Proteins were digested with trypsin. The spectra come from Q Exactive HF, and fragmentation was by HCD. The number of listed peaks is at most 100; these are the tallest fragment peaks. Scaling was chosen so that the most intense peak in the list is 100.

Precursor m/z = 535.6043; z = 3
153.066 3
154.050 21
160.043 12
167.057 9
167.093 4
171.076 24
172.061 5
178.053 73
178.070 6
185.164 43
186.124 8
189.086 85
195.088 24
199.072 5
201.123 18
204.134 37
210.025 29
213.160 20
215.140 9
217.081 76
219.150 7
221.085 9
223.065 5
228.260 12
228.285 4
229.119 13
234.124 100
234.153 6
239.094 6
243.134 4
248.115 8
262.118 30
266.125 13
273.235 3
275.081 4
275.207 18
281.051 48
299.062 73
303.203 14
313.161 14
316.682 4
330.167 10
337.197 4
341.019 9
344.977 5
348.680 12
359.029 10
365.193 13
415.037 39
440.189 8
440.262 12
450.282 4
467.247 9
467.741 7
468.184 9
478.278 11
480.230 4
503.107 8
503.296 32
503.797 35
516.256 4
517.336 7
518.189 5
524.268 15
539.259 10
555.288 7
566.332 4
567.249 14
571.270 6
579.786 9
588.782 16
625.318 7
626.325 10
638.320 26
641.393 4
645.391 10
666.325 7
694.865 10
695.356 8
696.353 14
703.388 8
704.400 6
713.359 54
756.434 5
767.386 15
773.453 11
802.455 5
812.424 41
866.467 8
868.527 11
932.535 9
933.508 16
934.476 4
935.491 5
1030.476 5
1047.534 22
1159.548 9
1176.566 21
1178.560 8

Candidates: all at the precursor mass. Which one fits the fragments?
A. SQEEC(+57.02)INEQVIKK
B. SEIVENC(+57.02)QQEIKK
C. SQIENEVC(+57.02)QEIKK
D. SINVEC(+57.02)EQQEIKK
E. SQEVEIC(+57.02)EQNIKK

Best fit: B

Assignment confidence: 99%
Ions assigned: {"275.207": "y2+", "517.336": "y4+", "645.391": "y5+", "773.453": "y6+", "467.247": "y7++", "1047.534": "y8+", "524.268": "y8++", "1176.566": "y9+", "588.782": "y9++", "638.320": "y10++", "694.865": "y11++", "217.081": "b2+", "330.167": "b3+", "756.434": "y6-NH3+", "1159.548": "y9-NH3+", "579.786": "y9-H2O++", "199.072": "b2-H2O+", "189.086": "a2+"}